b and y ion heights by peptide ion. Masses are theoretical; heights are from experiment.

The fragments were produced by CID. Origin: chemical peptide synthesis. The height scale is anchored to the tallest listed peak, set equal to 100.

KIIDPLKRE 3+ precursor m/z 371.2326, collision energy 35
121.597;1 = b2^2
148.060;2 = y1
152.584;1 = y2^2
178.139;1 = b3^2
216.632;1 = y3^2
235.652;1 = b4^2
242.186;1 = b2
284.179;1 = b5^2
321.700;100 = y5^2
355.270;1 = b3
379.214;5 = y6^2
404.768;1 = b7^2
432.257;26 = y3
435.756;34 = y7^2
470.297;86 = b4
492.298;92 = y8^2
545.341;9 = y4
567.350;2 = b5
642.393;5 = y5
680.434;1 = b6
757.420;2 = y6
870.504;1 = y7

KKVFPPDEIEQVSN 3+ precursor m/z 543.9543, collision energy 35
220.093;6 = y2
252.171;1 = b4^2
257.197;1 = b2
300.697;1 = b5^2
319.161;1 = y3
349.223;1 = b6^2
356.266;1 = b3
406.737;2 = b7^2
447.220;1 = y4
503.334;3 = b4
576.262;1 = y5
592.322;3 = b10^2
600.387;1 = b5
656.351;18 = b11^2
689.346;1 = y6
697.440;2 = b6
705.885;75 = b12^2
749.401;100 = b13^2
812.466;1 = b7
818.389;1 = y7
933.416;1 = y8
941.509;3 = b8
1030.469;1 = y9
1054.593;1 = b9
1127.521;1 = y10
1311.694;1 = b11

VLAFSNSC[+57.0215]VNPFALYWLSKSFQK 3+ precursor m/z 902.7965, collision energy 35
255.140;1 = y4^2
284.197;3 = b3
319.187;1 = y5^2
362.703;1 = y6^2
419.245;1 = y7^2
422.240;1 = y3
431.265;3 = b4
509.272;2 = y4
512.285;1 = y8^2
518.297;2 = b5
632.340;3 = b6
637.367;1 = y5
650.358;2 = y10^2
719.372;4 = b7
724.399;3 = y6
759.411;7 = y12^2
807.938;9 = y13^2
837.483;8 = y7
864.959;15 = y14^2
879.403;6 = b8
914.493;20 = y15^2
978.471;3 = b9
994.509;35 = y16^2
1023.562;3 = y8
1038.025;48 = y17^2
1092.514;4 = b10
1095.046;48 = y18^2
1099.559;1 = b19^2
1138.562;100 = y19^2
1186.625;2 = y9
1212.096;49 = y20^2
1216.609;3 = b21^2
1247.615;46 = y21^2
1280.638;2 = b22^2
1299.710;1 = y10
1336.635;1 = b12
1370.747;1 = y11
1407.673;1 = b13
1520.757;1 = b14
1614.868;1 = y13
1683.820;1 = b15
1728.911;1 = y14
1869.899;1 = b16

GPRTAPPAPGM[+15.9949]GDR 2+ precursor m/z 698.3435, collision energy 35
290.146;3 = y2
311.183;26 = b3
339.190;1 = b7^2
347.167;6 = y3
360.161;2 = y7^2
374.709;1 = b8^2
408.687;1 = y8^2
412.230;16 = b4
423.235;2 = b9^2
451.746;2 = b10^2
457.213;9 = y9^2
483.267;68 = b5
494.203;2 = y4
525.263;4 = b11^2
543.256;1 = y11^2
551.224;3 = y5
553.774;8 = b12^2
580.320;15 = b6
611.288;3 = b13^2
621.306;33 = y12^2
648.277;55 = y6
669.833;24 = y13^2
677.373;16 = b7
719.314;5 = y7
748.410;100 = b8
816.367;9 = y8
845.463;3 = b9
902.484;9 = b10
913.420;99 = y9
984.457;17 = y10
1049.520;4 = b11
1085.504;35 = y11
1106.541;2 = b12
1221.568;99 = b13
1241.606;1 = y12

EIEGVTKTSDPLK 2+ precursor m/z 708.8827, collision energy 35
243.134;2 = b2
260.197;3 = y2
357.250;87 = y3
372.177;1 = b3
379.208;1 = b7^2
394.729;1 = y7^2
429.198;2 = b4
445.253;1 = y8^2
472.277;3 = y4
473.248;1 = b9^2
494.787;1 = y9^2
523.298;16 = y10^2
528.266;4 = b5
559.309;9 = y5
579.288;8 = b11^2
587.819;26 = y11^2
629.314;3 = b6
635.830;2 = b12^2
644.361;11 = y12^2
660.356;16 = y6
757.409;2 = b7
788.451;10 = y7
858.457;3 = b8
889.499;40 = y8
945.489;2 = b9
988.567;4 = y9
1045.589;15 = y10
1060.516;100 = b10
1157.568;1 = b11
1174.631;10 = y11
1270.652;9 = b12
1287.715;1 = y12